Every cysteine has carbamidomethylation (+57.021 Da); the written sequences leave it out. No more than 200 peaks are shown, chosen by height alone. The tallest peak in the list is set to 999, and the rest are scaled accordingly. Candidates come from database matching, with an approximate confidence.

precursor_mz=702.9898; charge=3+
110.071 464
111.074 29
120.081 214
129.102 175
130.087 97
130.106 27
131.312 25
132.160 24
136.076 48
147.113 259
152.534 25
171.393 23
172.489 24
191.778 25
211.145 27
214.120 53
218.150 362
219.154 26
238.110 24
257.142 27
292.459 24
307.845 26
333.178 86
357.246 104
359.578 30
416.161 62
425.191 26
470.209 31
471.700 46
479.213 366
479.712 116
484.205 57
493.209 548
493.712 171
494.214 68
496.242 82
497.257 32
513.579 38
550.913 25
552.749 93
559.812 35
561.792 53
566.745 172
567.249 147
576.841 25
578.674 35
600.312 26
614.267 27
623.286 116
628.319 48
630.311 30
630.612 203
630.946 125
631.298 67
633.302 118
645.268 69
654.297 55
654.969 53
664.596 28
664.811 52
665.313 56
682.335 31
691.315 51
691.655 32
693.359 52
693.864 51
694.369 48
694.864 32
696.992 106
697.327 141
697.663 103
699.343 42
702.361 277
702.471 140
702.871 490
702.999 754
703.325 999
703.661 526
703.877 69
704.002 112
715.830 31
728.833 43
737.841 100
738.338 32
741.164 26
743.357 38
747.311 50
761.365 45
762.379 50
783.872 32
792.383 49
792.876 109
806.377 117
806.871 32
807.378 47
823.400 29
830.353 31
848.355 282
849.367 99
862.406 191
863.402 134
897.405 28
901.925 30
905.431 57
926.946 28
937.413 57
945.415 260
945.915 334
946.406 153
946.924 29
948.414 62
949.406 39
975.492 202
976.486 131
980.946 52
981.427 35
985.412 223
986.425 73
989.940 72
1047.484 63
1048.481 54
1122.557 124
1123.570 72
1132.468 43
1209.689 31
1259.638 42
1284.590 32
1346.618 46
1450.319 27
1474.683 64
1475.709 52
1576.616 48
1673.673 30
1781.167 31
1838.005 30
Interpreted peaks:
imm H 110.071
imm H 13C 111.074
imm F 120.081
y1-H2O 129.102
y1-NH3 130.087
y1-H2O 13C 130.106
imm Y 136.076
y1 147.113
y2 218.150
y2 13C 219.154
y3 333.178
b7-NH3++ 416.161
y4-NH3 479.213
b8-H2O++ 484.205
b8++ 493.209
b8++ 13C 493.712
b8++ 13C2 494.214
y4 496.242
y9++ 561.792
b9++ 566.745
b9++ 13C 567.249
b10++ 623.286
y10++ 630.311
y5 633.302
b11-H2O++ 664.811
b11-H2O++ 13C 665.313
precursor-H2O+++ 696.992
precursor-H2O+++ 13C 697.327
precursor-H2O+++ 13C2 697.663
precursor+++ 702.999
b12-H2O++ 728.833
b12++ 737.841
b12++ 13C 738.338
y6-H2O 743.357
b6 747.311
y6 761.365
y12++ 762.379
b13++ 806.377
b7-H2O 830.353
b7 848.355
y7 862.406
y7 13C 863.402
b15++ 945.415
b15++ 13C 945.915
y8 975.492
b16++ 980.946
b8 985.412
y16-NH3++ 989.940
y9 1122.557
y9 13C 1123.570
b9 1132.468
y10 1259.638
b11 1346.618
b12 1474.683
Interpretation: (-17.03)-QDNSRYTHFLTQHYDAK
Certainty: near certain, 99%
Alternatives: nothing close
Theoretical neutral mass: 2105.9555 Da; Precursor error: -3.8 ppm; Share of listed intensity explained: 55%; Bond coverage: 12 of 16; Source protein: Angiogenin (ANG, P03950); Residues: 25-41; Species: Homo sapiens; Order not fixed by the main ion series: Q1-R5

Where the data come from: The biological material was derived from Homo sapiens. For these spectra the fragmentation method was HCD.